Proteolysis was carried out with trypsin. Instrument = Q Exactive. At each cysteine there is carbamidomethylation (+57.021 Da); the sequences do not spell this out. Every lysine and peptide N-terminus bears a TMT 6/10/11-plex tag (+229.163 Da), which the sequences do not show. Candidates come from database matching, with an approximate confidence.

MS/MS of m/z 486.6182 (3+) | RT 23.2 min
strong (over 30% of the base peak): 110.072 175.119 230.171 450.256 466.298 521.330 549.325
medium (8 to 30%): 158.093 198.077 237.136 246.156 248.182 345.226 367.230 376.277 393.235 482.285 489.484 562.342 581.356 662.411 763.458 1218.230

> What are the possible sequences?
YGVITNVHVAR (0.99)

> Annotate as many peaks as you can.
- 549.33: b3
- 110.07: imm H
- 230.17: intact tag
- 450.26: b2
- 521.33: a3
- 175.12: y1
- 345.23: y3
- 662.41: b4
- 482.29: y4
- 237.14: int(VH)
- 246.16: y2
- 763.46: b5
- 581.36: y5
- 393.24: b1
- 158.09: y1-NH3

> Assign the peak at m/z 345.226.
m/z: 345.226 | Ion: y3 | Description: the last 3 residues (VAR), charge 1+